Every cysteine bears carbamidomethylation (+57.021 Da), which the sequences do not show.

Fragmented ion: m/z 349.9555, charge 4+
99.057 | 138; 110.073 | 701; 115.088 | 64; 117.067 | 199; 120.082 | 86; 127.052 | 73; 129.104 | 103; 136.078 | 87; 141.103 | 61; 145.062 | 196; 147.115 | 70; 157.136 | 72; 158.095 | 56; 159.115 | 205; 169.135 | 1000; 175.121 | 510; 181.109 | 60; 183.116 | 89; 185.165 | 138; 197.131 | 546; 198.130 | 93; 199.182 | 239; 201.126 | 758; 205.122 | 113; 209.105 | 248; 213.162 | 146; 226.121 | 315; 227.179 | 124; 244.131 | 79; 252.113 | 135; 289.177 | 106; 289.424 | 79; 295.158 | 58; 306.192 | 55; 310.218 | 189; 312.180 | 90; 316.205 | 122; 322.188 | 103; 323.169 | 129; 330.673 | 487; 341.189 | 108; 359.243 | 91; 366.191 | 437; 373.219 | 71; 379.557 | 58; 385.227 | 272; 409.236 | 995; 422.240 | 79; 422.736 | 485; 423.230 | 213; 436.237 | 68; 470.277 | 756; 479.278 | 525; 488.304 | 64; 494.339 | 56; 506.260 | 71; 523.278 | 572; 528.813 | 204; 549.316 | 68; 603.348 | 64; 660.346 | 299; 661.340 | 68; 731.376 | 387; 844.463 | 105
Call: GSVPVLLAHNPHR
Estimated probability: 99%
Modifications: none | Theoretical neutral mass: 1395.7735 Da | Bond coverage: 11 of 12 | Taxon: Homo sapiens | Measured neutral mass: 1395.793 Da | Order taken from the database: G1-S2
Labelled peaks:
110.073: imm(H)
117.067: a2
127.052: b2-H2O
145.062: b2
158.095: y1-NH3
169.135: internal VP-CO
175.121: y1
181.109: internal AH-CO
185.165: internal VL-CO
197.131: internal VP
199.182: internal LL-CO
205.122: y3 2+
209.105: internal AH
213.162: internal VL
226.121: b3-H2O
227.179: internal LL
244.131: b3
252.113: internal HN
295.158: y2-NH3
310.218: internal PVL
312.180: y2
330.673: y5 2+
341.189: b4
366.191: y6 2+
385.227: y10 3+
409.236: y3
422.240: b5-H2O
422.736: y7 2+
436.237: internal LAHN
479.278: y8 2+
494.339: internal PVLLA
523.278: y4
528.813: y9 2+
660.346: y5
731.376: y6
844.463: y7

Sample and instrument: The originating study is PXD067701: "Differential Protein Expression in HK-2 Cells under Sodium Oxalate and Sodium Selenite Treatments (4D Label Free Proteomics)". Source species: Homo sapiens. The sample: strain: HK-2; material: cells; treatment: sodium oxalate. Protease for the digest: trypsin. MS/MS on Q Exactive, fragmentation by HCD.